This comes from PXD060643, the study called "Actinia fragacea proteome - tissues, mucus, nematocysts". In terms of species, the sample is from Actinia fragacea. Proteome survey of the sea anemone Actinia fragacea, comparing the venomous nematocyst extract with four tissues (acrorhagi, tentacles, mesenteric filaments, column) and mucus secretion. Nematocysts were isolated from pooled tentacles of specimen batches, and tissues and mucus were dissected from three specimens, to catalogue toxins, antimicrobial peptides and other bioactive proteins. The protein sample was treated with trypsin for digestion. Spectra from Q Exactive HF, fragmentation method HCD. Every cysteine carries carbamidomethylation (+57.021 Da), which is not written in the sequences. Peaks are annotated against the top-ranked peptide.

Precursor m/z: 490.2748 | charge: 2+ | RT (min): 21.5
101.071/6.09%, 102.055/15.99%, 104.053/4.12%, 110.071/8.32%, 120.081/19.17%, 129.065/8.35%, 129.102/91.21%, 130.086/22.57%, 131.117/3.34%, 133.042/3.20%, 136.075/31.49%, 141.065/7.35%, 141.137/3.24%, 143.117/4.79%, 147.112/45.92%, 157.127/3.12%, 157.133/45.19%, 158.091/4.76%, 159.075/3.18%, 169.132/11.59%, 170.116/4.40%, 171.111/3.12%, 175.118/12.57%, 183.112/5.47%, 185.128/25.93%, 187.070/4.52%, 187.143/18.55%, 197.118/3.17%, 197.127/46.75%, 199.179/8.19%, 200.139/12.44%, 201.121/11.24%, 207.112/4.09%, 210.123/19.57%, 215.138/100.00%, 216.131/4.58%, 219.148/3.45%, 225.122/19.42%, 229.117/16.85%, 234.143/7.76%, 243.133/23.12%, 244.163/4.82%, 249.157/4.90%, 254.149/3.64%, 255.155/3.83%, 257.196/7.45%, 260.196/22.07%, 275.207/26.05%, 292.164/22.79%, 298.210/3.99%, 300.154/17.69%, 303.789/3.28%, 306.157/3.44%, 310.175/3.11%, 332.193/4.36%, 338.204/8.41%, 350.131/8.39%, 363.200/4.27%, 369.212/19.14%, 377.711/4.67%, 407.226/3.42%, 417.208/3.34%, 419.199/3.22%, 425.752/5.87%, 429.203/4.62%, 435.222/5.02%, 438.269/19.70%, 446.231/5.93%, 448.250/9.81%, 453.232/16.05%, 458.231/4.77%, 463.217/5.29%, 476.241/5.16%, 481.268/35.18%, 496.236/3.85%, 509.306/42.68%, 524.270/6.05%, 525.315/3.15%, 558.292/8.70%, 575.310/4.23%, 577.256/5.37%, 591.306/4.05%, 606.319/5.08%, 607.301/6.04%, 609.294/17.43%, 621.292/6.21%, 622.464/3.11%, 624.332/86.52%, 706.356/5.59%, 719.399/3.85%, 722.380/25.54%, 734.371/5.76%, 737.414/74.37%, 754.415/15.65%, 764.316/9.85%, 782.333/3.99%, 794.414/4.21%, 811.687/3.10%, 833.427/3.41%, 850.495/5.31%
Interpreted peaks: y1 +K at 147.112 | y2 +K at 275.207 | y3 +Y at 438.269 | y4 +A at 509.306 | y4^2+ at 255.155 | y5 +D at 624.332 | y6 +L at 737.414 | y6^2+ at 369.212 | y7 +L at 850.495 | y7^2+ at 425.752 | b2 +EL at 243.133 | y1-H2O at 129.102 | y1-NH3 at 130.086 | y2-H2O at 257.196 | y5-H2O at 606.319 | y5-NH3 at 607.301 | y6-H2O at 719.399 | b2-H2O at 225.122 | b3-H2O at 338.204 | b4-H2O at 453.232 | b5-H2O at 524.270 | a1 at 102.055 | a2 at 215.138 | p-H2O^2+ at 481.268 | internal DA-CO at 159.075 | internal DA at 187.070 | internal LD-CO at 201.121 | internal LD at 229.117 | internal YK at 292.164 | internal LDA at 300.154 | internal DAY at 350.131 | internal AYK at 363.200 | internal LDAY at 463.217 | immonium Y at 136.075
Peptide: ELLDAYKK
Estimated probability: 99%
Precursor mass error: -3.6 ppm
Matched intensity: 60%
Bond coverage: 7 of 7
Protein: Major antigen-like (LOC116302485, A0A6P8ILG1)
Position in protein: 2198-2205
Neutral mass: 978.535 Da